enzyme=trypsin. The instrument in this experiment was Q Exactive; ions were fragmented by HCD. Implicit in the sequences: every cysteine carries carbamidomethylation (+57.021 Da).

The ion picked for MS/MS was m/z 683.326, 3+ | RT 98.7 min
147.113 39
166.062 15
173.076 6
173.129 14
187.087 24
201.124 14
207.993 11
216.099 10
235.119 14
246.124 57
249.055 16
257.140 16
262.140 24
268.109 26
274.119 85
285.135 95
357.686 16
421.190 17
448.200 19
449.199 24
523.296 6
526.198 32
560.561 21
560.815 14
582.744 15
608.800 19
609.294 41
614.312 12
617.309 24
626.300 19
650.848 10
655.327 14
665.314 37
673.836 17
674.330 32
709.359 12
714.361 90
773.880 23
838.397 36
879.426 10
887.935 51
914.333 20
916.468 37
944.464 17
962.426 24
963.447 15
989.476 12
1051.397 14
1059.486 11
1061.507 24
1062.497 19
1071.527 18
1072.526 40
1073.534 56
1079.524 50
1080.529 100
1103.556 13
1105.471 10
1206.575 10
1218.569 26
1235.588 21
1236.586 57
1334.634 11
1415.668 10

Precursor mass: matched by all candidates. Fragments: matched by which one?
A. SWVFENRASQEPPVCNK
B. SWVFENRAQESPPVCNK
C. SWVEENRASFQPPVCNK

The answer is C. Per candidate, the matched b and y ions number 9 for A, 9 for B and 14 for C.

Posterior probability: 99%
Ion assignments:
y1+ +K	147.113
y3+ +CN	421.190
y5+ +PV	617.309
y6+ +P	714.361
y6++	357.686
y8+ +FQ	989.476
y12++	709.359
y13++ +E	773.880
y14++ +E	838.397
y15++ +V	887.935
b2+ +SW	274.119
b9+	1059.486
b10+ +F	1206.575
b11+ +Q	1334.634
y15-NH3++	879.426
a2+	246.124